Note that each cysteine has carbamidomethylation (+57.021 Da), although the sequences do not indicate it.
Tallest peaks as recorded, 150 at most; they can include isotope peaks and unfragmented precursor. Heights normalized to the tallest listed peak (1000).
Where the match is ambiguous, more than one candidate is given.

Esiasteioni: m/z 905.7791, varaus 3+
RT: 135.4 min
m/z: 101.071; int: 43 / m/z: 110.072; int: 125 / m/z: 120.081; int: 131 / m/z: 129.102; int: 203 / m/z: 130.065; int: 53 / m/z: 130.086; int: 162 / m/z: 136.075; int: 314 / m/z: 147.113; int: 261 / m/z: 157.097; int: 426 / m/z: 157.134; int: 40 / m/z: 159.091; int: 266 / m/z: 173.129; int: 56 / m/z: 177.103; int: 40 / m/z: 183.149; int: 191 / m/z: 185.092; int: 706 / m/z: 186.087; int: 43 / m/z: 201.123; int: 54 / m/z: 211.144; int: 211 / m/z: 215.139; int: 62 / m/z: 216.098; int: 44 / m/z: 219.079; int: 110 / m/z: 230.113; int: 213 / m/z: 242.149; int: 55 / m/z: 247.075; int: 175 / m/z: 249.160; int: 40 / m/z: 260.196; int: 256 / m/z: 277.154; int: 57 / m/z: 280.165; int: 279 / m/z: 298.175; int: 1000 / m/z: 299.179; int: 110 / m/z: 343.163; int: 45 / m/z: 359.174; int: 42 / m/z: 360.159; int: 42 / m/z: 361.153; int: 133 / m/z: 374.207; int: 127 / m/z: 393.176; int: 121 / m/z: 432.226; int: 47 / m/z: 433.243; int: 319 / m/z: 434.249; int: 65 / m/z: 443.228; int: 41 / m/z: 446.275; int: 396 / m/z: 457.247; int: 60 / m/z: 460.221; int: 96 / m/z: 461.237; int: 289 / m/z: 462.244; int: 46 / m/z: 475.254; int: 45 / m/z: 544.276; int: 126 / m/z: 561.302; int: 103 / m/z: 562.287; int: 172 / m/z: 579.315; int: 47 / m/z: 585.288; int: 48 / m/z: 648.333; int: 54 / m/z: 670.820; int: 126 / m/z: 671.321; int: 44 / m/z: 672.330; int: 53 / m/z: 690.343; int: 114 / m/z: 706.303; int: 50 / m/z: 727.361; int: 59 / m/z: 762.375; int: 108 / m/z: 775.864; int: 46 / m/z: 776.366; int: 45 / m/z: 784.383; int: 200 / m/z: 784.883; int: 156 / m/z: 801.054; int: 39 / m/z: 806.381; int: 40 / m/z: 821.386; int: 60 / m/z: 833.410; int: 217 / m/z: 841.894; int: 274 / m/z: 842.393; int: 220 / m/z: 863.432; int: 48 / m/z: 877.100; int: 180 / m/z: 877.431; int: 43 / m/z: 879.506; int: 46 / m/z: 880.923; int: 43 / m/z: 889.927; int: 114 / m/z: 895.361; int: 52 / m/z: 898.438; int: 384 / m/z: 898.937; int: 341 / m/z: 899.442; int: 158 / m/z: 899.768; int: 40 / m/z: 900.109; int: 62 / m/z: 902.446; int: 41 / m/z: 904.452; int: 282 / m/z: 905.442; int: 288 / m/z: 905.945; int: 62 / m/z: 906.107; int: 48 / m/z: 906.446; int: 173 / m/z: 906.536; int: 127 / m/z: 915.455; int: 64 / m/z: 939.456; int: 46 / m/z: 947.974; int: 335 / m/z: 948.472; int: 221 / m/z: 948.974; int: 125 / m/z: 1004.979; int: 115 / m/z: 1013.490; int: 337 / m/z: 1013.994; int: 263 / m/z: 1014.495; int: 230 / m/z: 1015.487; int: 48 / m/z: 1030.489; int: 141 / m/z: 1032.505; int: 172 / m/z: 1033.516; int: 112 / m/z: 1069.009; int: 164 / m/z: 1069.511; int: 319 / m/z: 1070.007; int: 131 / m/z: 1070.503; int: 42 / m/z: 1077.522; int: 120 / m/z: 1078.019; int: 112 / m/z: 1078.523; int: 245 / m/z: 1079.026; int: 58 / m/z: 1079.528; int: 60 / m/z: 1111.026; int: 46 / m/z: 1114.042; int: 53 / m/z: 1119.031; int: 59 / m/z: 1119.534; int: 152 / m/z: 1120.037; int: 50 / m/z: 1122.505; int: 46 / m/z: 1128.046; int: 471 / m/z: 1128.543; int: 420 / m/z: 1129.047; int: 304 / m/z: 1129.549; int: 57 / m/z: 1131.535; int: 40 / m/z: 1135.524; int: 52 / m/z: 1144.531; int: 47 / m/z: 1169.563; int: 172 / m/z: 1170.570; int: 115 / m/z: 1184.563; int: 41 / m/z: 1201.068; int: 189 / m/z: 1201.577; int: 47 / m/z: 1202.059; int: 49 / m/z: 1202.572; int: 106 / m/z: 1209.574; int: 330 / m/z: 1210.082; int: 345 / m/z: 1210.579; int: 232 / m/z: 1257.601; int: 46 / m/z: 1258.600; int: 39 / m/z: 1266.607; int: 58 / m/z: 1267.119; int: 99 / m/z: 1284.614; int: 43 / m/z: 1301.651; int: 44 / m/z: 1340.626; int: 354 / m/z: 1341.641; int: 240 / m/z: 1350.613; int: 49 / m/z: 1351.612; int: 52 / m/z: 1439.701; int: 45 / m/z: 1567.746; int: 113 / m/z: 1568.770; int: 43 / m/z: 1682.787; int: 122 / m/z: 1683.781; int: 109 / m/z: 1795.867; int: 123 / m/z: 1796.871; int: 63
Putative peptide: SPLYTQMVLN[Deamidated]NVGQYAATPGSDFLK (55%); or SPLYTQMVLNN[Deamidated]VGQYAATPGSDFLK (40%)
Fragment assignments (first sequence): y(1) (147.113); y(2) (260.196); y(11) (1169.563); y(11)(2+) (585.288); y(14)(2+) (727.361); y(15) (1567.746); y(15)(2+) (784.383); y(16) (1682.787); y(16)(2+) (841.894); y(17) (1795.867); y(17)(2+) (898.438); y(18)(2+) (947.974); y(19)(2+) (1013.490); y(20)(2+) (1077.522); y(21)(2+) (1128.046); y(22)(2+) (1209.574); b(2) (185.092); b(3) (298.175); b(4) (461.237); b(5) (562.287); b(6) (690.343); b(7) (821.386); y(1)-H2O (129.102); y(1)-NH3 (130.086); y(6)-H2O (648.333); y(15)-NH3(2+) (775.864); y(17)-NH3(2+) (889.927); y(18)-NH3(2+) (939.456); y(19)-NH3(2+) (1004.979); y(20)-NH3(2+) (1069.009); y(21)-H2O(2+) (1119.031); y(21)-NH3(2+) (1119.534); y(22)-NH3(2+) (1201.068); y(23)-NH3(2+) (1257.601); b(3)-H2O (280.165); b(4)-H2O (443.228); b(5)-H2O (544.276); b(6)-H2O (672.330); b(8)-H2O (902.446); b(10)-NH3 (1131.535); a(2) (157.097); a(4) (433.243); int(PL-CO) (183.149); int(GQ) (186.087); int(PL) (211.144); int(TQ) (230.113); int(LY-CO) (249.160); int(LY) (277.154); int(QMV) (359.174); int(TQM) (361.153); int(PLY) (374.207); int(YTQ) (393.176); int(TQMV) (460.221); int(PLYT) (475.254); imm(Q) (101.071); imm(F) (120.081); imm(Y) (136.075); b(3) M+1 (299.179); a(4) M+1 (434.249); b(4) M+1 (462.244); y(15)-NH3(2+) M+1 (776.366); y(15)(2+) M+1 (784.883); y(16)(2+) M+1 (842.393); y(17)(2+) M+1 (898.937); y(17)(2+) M+2 (899.442); y(18)(2+) M+1 (948.472); y(18)(2+) M+2 (948.974); y(19)(2+) M+1 (1013.994); y(19)(2+) M+2 (1014.495); y(20)-NH3(2+) M+1 (1069.511); y(20)-NH3(2+) M+2 (1070.007); y(20)-NH3(2+) M+3 (1070.503); y(20)(2+) M+1 (1078.019); y(20)(2+) M+2 (1078.523); y(20)(2+) M+3 (1079.026); y(21)-NH3(2+) M+1 (1120.037); y(21)(2+) M+1 (1128.543); y(21)(2+) M+2 (1129.047); y(21)(2+) M+3 (1129.549); y(11) M+1 (1170.570); y(22)-NH3(2+) M+1 (1201.577); y(22)(2+) M+1 (1210.082); y(22)(2+) M+2 (1210.579); y(16) M+1 (1683.781); y(17) M+1 (1796.871)

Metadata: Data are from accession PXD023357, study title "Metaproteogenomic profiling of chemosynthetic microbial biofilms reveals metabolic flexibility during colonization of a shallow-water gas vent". Sample conditions: organism: microbial mat metagenome (Epsilon- and Gammaproteobacteria); material: filamentous microbial biofilm; setting: shallow-water marine gas vent, about 3 m depth; extract: total protein, Laemmli buffer and urea, in-gel trypsin digest; method: label-free nanoLC-MS/MS, C18, Q Exactive HF, data-dependent acquisition. Digestion: trypsin.